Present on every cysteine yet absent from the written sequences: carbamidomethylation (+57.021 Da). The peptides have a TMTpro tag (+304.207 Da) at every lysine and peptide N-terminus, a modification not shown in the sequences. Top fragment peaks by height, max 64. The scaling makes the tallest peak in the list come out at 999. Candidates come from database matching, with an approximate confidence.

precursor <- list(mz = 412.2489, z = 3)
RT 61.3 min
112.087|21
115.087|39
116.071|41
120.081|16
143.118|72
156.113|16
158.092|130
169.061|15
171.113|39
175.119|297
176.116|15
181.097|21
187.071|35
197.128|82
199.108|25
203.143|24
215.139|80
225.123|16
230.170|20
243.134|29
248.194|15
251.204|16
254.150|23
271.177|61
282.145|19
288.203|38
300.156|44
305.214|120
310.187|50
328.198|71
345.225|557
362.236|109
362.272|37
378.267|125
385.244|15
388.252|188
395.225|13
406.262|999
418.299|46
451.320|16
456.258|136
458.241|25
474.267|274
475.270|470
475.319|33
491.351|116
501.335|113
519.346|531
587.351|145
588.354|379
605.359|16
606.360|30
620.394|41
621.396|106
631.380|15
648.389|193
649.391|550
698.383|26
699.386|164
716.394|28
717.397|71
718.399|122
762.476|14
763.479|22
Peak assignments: y1 175.119; y2 288.203; y3 345.225; y4 474.267; y5 587.351; y6 716.394; b1 406.262; b2 519.346; b3 648.389; y1-NH3 158.092; y2-NH3 271.177; y3-NH3 328.198; y4-H2O 456.258; y6-H2O 698.383; b2-H2O 501.335; a1 378.267; a2 491.351; a3 620.394; internal GL-CO 143.118; internal EG-H2O 169.061; internal GL 171.113; internal EG 187.071; internal IE-CO 215.139; internal IE-H2O 225.123; internal IE 243.134; internal IEG-H2O 282.145; internal IEG 300.156; Imm-R-NH3 112.087; intact tag 305.214
Proposed peptide: TIEIEGLR
Est. probability: 99%
Modifications: only the fixed ones
Theoretical neutral mass: 1233.7253 Da
Share of listed intensity explained: 61%
Cleavages seen: 7 of 7
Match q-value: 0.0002
Taxon: Rattus norvegicus

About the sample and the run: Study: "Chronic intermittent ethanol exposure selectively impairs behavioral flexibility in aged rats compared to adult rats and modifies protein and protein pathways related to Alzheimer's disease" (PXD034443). The sample was prepared from Rattus norvegicus. The sample: material: hippocampus; time: aged (70 weeks old at start); tmt mix: ethanol gavage and water gavage rats; fraction: 22. Protease: trypsin. The mass spectrometer was Q Exactive HF.